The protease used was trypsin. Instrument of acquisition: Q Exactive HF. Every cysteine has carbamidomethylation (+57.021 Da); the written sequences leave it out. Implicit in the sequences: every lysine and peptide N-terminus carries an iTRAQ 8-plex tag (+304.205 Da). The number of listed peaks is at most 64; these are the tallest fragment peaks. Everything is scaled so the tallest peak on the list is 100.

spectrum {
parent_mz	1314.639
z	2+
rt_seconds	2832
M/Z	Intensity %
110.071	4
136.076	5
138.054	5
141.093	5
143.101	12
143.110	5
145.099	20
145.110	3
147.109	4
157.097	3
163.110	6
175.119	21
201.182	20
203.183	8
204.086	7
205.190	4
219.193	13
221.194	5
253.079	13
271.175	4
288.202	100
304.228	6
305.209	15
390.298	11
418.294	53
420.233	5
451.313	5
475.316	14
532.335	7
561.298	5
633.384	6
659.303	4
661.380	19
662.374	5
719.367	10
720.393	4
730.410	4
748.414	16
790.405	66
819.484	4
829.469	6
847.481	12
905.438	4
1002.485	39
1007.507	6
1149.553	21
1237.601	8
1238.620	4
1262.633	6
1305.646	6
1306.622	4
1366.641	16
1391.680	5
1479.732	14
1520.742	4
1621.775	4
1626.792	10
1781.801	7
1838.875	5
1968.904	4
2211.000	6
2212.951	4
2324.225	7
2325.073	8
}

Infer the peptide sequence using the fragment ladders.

Given a precursor m/z of 1314.639 and a charge of 2+, the neutral mass equals 2627.263 Da.

The y series goes from the C-terminus, and its starting value is water plus a proton (19.018):
y1 175.119: +156.101 = R
y2 288.202: +113.083 = L/I
y 561.298: +273.096 = a gap (could be C(+57.02) + L/I, or S + W, in either order)
y 719.367: +158.069 = a gap (could be A + S, or G + T, in either order)
y 790.405: +71.038 = A
y 905.438: +115.033 = D
y 1002.485: +97.047 = P
y 1149.553: +147.068 = F
y 1262.633: +113.080 = L/I
y 1391.680: +129.047 = E
y 1621.775: +230.095 = a gap (could be E + T, or M + V, in either order)
y 1781.801: +160.026 = C(+57.02)
y 2211.000: +429.199 = a gap of unknown composition
Step from the final y ion to the whole peptide (MH+): 417.27 = L/I with the terminal +304.21

b ions, from the N-terminus, starting at a proton (1.007):
b1 418.294: +417.287 = L/I with the terminal +304.21
b2 475.316: +57.022 = G
b3 532.335: +57.019 = G
b4 661.380: +129.045 = E
b5 748.414: +87.034 = S
b6 847.481: +99.067 = V
b7 1007.507: +160.026 = C(+57.02)
b9 1237.601: +230.094 = a gap (could be E + T, or M + V, in either order)
b10 1366.641: +129.040 = E
b11 1479.732: +113.091 = L/I
b12 1626.792: +147.060 = F
b14 1838.875: +212.083 = a gap (could be D + P, in either order)

Reading, N- to C-terminus: LGGESVC<230.094>ELFPDA<158.069><273.096>LR (unresolved stretches are given as masses). L stands for leucine or isoleucine, which have the same mass.

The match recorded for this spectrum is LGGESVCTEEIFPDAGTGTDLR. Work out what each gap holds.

The gap of 230.094 is TE, calculated 230.090.
The gap of 158.069 is GT, calculated 158.069.
The gap of 273.096 is GTD, calculated 273.096.
Peptide mass: 2627.269 Da (calculated).

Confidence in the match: 99%
Fragment annotation: [(175.119, "y1"), (271.175, "y2-NH3"), (288.202, "y2"), (390.298, "a1"), (418.294, "b1"), (475.316, "b2"), (532.335, "b3"), (561.298, "y5"), (633.384, "a4"), (661.380, "b4"), (719.367, "y7"), (730.410, "b5-H2O"), (748.414, "b5"), (790.405, "y8"), (819.484, "a6"), (829.469, "b6-H2O"), (847.481, "b6"), (905.438, "y9"), (1002.485, "y10"), (1007.507, "b7"), (1149.553, "y11"), (1237.601, "b9"), (1262.633, "y12"), (1305.646, "prec-H2O 2+"), (1366.641, "b10"), (1391.680, "y13"), (1479.732, "b11"), (1621.775, "y15"), (1626.792, "b12"), (1781.801, "y16"), (1838.875, "b14"), (2211.000, "y21")]